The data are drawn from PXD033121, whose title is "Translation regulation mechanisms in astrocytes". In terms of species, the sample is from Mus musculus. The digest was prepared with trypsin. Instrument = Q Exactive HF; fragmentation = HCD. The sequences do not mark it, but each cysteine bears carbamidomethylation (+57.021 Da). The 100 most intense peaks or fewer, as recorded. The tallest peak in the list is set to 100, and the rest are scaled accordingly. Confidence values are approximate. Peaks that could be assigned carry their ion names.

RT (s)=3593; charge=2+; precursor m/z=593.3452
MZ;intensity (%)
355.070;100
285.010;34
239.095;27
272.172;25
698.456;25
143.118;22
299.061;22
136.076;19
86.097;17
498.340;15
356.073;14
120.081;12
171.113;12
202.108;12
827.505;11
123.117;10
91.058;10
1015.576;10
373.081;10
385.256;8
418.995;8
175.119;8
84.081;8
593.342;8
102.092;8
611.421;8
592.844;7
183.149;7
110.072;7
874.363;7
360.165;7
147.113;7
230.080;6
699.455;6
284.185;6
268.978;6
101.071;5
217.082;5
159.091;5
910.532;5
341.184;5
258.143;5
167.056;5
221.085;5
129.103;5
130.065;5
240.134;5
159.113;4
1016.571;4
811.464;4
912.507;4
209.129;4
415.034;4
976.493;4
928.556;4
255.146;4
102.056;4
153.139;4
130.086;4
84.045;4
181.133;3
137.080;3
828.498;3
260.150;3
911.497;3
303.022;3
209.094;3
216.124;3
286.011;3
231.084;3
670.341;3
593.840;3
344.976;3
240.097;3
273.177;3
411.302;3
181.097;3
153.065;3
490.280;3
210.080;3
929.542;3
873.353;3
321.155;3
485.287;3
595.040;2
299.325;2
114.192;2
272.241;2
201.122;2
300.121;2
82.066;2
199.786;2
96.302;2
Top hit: no peptide assigned